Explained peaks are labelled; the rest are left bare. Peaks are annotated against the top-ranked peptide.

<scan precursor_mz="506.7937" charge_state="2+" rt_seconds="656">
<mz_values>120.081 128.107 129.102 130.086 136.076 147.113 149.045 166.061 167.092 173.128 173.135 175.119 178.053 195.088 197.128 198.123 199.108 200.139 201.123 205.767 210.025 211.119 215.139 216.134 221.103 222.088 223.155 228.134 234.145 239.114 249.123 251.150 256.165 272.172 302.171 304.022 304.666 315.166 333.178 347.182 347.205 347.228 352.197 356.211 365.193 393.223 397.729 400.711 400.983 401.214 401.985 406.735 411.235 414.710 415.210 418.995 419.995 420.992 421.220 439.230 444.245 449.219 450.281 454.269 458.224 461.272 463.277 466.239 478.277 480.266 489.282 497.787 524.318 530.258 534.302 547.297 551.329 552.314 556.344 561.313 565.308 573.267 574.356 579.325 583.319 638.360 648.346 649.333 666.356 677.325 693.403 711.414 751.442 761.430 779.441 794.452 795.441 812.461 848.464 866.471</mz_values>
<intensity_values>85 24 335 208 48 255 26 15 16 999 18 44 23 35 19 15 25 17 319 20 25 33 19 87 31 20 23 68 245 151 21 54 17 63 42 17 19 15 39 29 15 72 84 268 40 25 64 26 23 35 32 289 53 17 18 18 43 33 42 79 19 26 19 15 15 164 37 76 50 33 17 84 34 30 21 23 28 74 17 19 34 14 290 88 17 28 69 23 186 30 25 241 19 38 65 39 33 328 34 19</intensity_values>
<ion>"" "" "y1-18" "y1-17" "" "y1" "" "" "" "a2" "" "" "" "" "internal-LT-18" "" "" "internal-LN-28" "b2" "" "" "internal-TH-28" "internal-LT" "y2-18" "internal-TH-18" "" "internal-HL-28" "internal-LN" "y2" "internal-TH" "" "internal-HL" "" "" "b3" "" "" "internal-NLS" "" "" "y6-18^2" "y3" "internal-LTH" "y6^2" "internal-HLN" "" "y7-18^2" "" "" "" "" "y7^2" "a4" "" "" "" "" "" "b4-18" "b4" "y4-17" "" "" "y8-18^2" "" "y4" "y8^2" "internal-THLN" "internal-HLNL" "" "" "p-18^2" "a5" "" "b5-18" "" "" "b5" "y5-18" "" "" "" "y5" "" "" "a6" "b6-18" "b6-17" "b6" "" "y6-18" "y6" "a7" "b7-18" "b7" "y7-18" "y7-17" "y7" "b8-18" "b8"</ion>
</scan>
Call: SLTHLNLSK - 99%
Calculated monoisotopic mass: 1011.5713 Da; Bonds covered: 8 of 8; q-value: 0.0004; From protein: NACHT, LRR and PYD domains-containing protein 13 (NLRP13, Q86W25); Protein positions: 896-904; Taxon: Homo sapiens; Precursor neutral mass: 1011.573 Da; Residues whose order the peaks leave open: none

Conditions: The sample comes from Homo sapiens. Single-cell label-free proteomics compared human oocytes at the germinal vesicle (immature) stage with metaphase II oocytes matured in vitro or in vivo, to describe protein changes during maturation and heterogeneity of in vitro matured oocytes. Several oocytes were often taken from the same donor. Recorded for this sample: material: oocyte (single cell); time: metaphase II; treatment: in vivo maturation. Cleaved with trypsin. Instrument: Q Exactive HF (fragmentation by HCD).